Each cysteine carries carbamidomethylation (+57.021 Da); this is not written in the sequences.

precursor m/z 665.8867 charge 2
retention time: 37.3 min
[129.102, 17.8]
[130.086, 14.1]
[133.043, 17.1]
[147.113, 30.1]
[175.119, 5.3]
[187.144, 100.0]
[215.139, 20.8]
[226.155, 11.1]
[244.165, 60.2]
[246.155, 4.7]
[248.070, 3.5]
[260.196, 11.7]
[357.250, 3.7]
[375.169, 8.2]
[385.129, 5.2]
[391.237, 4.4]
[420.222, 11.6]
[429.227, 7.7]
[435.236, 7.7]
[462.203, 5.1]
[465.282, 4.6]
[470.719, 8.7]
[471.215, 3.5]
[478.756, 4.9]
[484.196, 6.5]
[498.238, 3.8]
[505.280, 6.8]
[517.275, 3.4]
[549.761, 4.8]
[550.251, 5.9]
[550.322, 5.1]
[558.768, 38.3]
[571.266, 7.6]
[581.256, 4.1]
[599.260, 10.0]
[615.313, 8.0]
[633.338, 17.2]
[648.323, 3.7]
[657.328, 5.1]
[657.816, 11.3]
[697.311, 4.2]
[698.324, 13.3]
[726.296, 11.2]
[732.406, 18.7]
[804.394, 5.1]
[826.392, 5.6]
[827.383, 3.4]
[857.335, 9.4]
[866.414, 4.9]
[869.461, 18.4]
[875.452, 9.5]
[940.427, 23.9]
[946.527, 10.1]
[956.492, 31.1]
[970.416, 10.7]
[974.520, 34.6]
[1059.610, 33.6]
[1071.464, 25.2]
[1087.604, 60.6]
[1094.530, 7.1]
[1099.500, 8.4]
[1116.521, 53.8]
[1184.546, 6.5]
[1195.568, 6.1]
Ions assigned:
  129.102 y1-H2O
  130.086 y1-NH3
  147.113 y1
  226.155 y2-H2O
  244.165 y2
  357.250 y3
  429.227 b8-H2O²⁺
  478.756 b9-H2O²⁺
  875.452 b8
  946.527 a9
  974.520 b9
  1059.610 a10
  1087.604 b10
Ranking: {"RQTSLTTSVIPK": "70%"}
Observed mass: 1329.759 Da

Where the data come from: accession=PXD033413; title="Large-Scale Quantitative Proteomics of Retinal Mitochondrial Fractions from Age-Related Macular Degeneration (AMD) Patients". Sample source (organism): Homo sapiens. Sample conditions: material: retinal pigment epithelium, organelle-enriched fraction; clinical group: early AMD (Minnesota Grading System stage 2). Proteolysis: trypsin. Recorded on Orbitrap Fusion Lumos.